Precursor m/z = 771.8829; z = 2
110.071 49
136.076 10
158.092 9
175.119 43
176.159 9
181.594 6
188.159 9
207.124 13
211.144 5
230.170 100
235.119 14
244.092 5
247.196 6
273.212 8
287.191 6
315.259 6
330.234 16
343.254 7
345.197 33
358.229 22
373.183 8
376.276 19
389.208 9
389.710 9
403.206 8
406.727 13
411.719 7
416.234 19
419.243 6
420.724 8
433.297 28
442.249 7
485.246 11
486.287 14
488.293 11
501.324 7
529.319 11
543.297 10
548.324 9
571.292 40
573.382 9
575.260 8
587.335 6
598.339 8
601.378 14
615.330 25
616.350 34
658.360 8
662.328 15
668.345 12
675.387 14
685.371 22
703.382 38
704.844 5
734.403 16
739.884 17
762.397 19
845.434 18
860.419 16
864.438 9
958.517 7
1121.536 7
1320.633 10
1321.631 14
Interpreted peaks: y1 +R (175.119), b1 +[TMT6plex]-Q (358.229), b2 +Q (486.287), b3 +E (615.330), b4 +F (762.397), y1-NH3 (158.092), y3-NH3 (373.183), y7-CH4SO (864.438), y9-CH4SO (1121.536), b5-CH4SO (845.434), b6-CH4SO (958.517), a1 (330.234), a3 (587.335), a4 (734.403), parent-CH4SO(2+) (739.884), whole tag (230.170)
Putative peptide: [TMT6plex]-QQEFM[Oxidation]LMNTR (65%) or [TMT6plex]-QQEFMLM[Oxidation]NTR (30%)
Source protein: Plasminogen receptor with a C-terminal lysine (PLGRKT, A0A8D0JQ42)
Location: 16-25
Organism: Sus scrofa
Precursor neutral mass: 1541.751 Da

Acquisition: In terms of species, the sample is from Sus scrofa domesticus. The sample: material: lung tissue; tmt mix: control and hydrogen sulfide inhalation lung samples; fraction: fraction 4. The digestion used trypsin. Instrument: Orbitrap Fusion Lumos, HCD.